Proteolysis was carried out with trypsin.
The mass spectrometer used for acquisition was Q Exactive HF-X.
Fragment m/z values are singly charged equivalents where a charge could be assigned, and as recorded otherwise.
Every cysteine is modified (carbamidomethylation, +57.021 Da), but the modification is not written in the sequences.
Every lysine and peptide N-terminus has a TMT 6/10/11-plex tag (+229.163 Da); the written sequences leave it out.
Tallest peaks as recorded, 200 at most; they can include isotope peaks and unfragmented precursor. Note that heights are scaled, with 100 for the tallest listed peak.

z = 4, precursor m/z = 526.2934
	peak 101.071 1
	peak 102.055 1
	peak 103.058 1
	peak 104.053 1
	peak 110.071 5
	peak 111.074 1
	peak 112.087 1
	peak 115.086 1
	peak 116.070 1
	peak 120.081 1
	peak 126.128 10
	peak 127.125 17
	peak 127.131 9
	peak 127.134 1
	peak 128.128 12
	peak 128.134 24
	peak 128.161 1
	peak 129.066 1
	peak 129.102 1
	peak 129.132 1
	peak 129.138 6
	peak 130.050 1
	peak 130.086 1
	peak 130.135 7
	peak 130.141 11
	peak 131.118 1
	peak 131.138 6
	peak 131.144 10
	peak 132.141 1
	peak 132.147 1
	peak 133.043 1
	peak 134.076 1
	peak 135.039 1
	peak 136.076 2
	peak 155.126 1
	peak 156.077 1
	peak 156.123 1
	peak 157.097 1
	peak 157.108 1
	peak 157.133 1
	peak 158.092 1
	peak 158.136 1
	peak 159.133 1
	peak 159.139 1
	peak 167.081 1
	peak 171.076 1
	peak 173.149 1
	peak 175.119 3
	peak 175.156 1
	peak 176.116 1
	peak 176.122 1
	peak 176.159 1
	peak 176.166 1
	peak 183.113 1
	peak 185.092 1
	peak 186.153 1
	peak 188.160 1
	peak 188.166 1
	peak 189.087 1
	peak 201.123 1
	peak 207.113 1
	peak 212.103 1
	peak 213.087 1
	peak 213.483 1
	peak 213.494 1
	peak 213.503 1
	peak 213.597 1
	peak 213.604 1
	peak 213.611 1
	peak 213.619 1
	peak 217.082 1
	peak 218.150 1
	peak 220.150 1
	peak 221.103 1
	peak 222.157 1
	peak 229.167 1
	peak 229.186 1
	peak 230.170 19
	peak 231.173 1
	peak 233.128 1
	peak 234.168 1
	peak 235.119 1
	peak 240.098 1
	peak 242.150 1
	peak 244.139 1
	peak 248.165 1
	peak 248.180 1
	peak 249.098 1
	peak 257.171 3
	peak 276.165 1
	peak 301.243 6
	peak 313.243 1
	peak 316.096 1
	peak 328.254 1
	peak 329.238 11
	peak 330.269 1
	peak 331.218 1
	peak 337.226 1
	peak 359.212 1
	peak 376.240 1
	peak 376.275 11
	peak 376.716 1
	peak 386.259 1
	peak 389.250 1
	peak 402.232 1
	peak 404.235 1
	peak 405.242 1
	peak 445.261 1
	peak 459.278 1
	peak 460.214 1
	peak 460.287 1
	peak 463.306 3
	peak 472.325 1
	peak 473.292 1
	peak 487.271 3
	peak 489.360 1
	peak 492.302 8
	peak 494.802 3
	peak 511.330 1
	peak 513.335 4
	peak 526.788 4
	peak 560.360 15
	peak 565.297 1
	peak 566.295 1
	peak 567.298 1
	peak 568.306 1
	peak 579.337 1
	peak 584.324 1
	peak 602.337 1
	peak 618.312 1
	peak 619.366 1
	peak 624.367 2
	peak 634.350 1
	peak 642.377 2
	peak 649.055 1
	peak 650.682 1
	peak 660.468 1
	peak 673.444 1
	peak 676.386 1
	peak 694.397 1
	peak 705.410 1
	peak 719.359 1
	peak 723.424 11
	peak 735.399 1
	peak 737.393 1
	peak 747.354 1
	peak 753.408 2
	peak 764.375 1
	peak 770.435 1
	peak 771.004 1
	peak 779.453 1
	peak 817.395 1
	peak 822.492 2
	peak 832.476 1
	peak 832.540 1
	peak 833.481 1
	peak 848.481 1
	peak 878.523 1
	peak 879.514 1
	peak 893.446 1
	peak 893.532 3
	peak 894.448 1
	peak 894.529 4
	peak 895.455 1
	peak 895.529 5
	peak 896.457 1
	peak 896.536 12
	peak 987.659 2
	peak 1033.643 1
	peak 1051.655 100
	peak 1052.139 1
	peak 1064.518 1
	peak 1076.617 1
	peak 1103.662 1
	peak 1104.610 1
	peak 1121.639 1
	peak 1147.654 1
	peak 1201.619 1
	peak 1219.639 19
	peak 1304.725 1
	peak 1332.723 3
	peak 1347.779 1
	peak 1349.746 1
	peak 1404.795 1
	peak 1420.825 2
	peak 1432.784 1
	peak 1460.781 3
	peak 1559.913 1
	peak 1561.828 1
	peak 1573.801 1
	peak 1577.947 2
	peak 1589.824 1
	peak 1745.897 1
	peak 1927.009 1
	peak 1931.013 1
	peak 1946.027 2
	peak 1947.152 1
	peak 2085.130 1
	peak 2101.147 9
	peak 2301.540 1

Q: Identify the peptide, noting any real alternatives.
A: EQMEKDIQEHK
Match probability: 99%

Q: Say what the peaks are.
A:
128.134	tag reporter
1219.639	b6
230.170	tag ion
127.125	tag reporter
128.128	tag reporter
376.275	y1
130.141	tag reporter
126.128	tag reporter
131.144	tag reporter
127.131	tag reporter
130.135	tag reporter
131.138	tag reporter
129.138	tag reporter
110.071	H immonium
513.335	y2
257.171	y2^2
487.271	b2
1460.781	b8
1332.723	b7
753.408	y4-NH3
642.377	y3
624.367	y3-H2O
602.337	int(EKD)
231.173	tag ion isotope
1589.824	b9
359.212	b1
102.055	E immonium
1104.610	b5
129.132	tag reporter
101.071	Q immonium
1561.828	a9
618.312	b3
1432.784	a8
104.053	M immonium
747.354	b4
770.435	y4
1076.617	a5
1304.725	a7
331.218	a1
376.716	y4-H2O^2
132.147	tag reporter isotope
584.324	int(EKD-H2O)
459.278	a2
132.141	tag reporter isotope
1201.619	b6-H2O
719.359	a4
111.074	H immonium isotope
103.058	E immonium isotope
127.134	tag reporter

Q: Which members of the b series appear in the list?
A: b1, b2, b3, b4, b5, b6, b7, b8 and b9.

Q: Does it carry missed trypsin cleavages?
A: 1 (after K5).

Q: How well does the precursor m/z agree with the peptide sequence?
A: Taking 526.2934 as the calculated m/z, the error equals -0.1 ppm.